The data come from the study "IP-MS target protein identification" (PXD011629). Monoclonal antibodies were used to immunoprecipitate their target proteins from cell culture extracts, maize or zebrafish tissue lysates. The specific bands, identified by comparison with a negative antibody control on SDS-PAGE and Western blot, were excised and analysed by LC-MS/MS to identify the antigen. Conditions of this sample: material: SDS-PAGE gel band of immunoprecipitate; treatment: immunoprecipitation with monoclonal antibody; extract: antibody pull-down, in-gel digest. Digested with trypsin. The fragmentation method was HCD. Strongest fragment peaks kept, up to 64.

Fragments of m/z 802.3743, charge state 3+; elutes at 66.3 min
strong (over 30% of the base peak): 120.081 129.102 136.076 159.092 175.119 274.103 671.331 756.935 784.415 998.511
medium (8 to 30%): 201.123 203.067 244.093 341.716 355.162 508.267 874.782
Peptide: SDAAWEDKDEFLDVIYWFR, 0.90
Theoretical neutral mass: 2404.1012 Da
Precursor mass error: -0.0 ppm
Matched intensity: 75%
Protein match: GEL complex subunit OPTI (RAB5IF, Q9BUV8)
Residues: 31-49
Species: Homo sapiens
Neutral mass: 2404.101 Da
Stretches of unproven order: S1-D2, A4-L12, D13-V14, W17-F18
Peak labels: 120.081 F immonium | 136.076 Y immonium | 159.092 W immonium | 175.119 y1 | 203.067 b2 | 274.103 b3 | 508.267 y3 | 671.331 y4 | 784.415 y5 | 998.511 y7